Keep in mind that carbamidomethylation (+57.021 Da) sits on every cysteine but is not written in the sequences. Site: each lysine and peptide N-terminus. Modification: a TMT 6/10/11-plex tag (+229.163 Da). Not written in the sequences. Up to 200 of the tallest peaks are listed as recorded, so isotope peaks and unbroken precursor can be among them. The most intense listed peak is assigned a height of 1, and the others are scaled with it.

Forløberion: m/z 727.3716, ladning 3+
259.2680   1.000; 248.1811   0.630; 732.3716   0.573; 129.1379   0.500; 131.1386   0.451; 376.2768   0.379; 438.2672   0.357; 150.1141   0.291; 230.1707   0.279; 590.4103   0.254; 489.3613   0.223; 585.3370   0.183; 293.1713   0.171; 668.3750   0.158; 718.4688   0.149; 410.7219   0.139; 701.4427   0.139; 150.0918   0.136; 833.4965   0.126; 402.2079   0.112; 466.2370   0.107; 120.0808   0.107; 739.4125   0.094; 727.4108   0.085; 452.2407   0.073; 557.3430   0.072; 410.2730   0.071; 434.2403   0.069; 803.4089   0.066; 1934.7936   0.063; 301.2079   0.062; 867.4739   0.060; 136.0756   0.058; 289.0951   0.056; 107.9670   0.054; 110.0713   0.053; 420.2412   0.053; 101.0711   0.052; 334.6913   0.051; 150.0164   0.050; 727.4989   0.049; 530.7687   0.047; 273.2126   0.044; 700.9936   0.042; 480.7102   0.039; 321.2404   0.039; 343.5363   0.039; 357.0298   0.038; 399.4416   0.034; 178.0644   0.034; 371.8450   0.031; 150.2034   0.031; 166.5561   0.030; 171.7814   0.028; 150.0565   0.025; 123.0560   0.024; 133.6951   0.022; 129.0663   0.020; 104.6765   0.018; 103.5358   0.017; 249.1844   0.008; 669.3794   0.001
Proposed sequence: AHFM(+15.99)AQQCQDQTLK
Confidence: firm
Modified residues: oxidation on M4
Elemental formula: C87[13C]8H152N24[15N]2O28S2
Error: +0.4 ppm
Share of listed intensity explained: 59%
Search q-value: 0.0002
From protein: Uncharacterized protein YuzM (yuzM, C0H3R1)
Species: Bacillus subtilis
Ion assignments:
732.37  b4
129.14  reporter ion
131.14  reporter ion
376.28  y1
438.27  b2
230.17  intact tag
590.41  y3
489.36  y2
585.34  b3
293.17  b3++
668.38  b4-CH4SO
718.47  y4
701.44  y4-NH3
833.50  y5
402.21  b5++
466.24  b6++
120.08  imm(F)
739.41  b5-CH4SO
557.34  a3
410.27  a2
803.41  b5
301.21  b1
867.47  b6-CH4SO
289.10  internal QC
110.07  imm(H)
101.07  imm(Q)
273.21  a1
669.38  b4-CH4SO M+1

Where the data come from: Sample origin: Bacillus subtilis PY79. Protein digestion was performed with trypsin. Spectra were acquired on Orbitrap Fusion.